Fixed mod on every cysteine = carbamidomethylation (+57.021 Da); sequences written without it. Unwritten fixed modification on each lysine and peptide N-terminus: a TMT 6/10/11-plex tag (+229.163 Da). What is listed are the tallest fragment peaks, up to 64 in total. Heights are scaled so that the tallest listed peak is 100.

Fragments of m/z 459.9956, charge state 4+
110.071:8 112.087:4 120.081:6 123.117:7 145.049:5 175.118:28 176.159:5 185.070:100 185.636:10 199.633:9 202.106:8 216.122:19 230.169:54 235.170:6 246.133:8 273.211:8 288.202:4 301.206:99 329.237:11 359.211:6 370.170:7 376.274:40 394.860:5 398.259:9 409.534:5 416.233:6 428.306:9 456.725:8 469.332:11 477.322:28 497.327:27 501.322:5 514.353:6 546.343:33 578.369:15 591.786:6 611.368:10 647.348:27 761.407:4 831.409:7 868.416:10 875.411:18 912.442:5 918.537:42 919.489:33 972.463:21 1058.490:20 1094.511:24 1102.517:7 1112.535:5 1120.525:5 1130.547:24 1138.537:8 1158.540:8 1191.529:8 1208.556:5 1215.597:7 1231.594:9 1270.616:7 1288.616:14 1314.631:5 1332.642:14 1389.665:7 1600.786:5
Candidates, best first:
- APVNPEPWTTTK with a calcium ion in place of two protons (+37.947 Da) (unlocalised): high, 90%
Source protein: Carboxylic ester hydrolase (NEMVEDRAFT_v1g31599, A7RN07); Protein's organism: Nematostella vectensis; Neutral mass: 1835.953 Da
Peak labels:
376.274 → y1
477.322 → y2
578.369 → y3
301.206 → b1
398.259 → b2
497.327 → b3
611.368 → b4
875.411 → b6
972.463 → b7
1158.540 → b8
273.211 → a1
469.332 → a3
1130.547 → a8
230.169 → whole tag

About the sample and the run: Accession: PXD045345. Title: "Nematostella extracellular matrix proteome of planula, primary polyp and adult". The sample material stems from Nematostella vectensis. The sample: material: decellularized mesoglea (extracellular matrix). enzyme=trypsin. The experiment used Q Exactive as its mass spectrometer.